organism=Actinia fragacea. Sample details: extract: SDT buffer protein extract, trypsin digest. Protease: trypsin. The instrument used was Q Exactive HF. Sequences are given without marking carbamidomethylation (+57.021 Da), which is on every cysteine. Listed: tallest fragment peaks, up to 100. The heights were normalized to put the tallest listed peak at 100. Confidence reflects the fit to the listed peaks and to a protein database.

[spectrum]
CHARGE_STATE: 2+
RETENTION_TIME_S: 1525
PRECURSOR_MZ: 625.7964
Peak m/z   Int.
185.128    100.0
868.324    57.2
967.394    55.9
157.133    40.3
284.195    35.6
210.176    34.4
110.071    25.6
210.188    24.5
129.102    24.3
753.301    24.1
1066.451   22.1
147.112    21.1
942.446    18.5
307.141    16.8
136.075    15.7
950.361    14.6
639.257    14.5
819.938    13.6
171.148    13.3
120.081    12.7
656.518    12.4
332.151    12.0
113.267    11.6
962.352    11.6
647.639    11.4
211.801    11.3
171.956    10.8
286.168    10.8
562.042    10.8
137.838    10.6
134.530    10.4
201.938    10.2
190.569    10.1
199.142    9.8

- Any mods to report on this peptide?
  No, nothing to report.

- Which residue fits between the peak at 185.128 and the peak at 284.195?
  The step is 99.067; valine (V) has residue mass 99.068 and matches it.

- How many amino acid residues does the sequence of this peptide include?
  The peptide is 12 residues long.

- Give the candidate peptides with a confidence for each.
  ALVVDNGSGMCK
Probability correct: 0.99

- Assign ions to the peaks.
  147.11 (y1), 307.14 (y2), 639.26 (y6), 753.30 (y7), 868.32 (y8), 967.39 (y9), 1066.45 (y10), 185.13 (b2), 284.20 (b3), 129.10 (y1-18), 950.36 (y9-17), 157.13 (a2), 171.15 (internal-VV-28), 199.14 (internal-VV)

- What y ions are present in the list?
  y1, y2, y6, y7, y8, y9 and y10.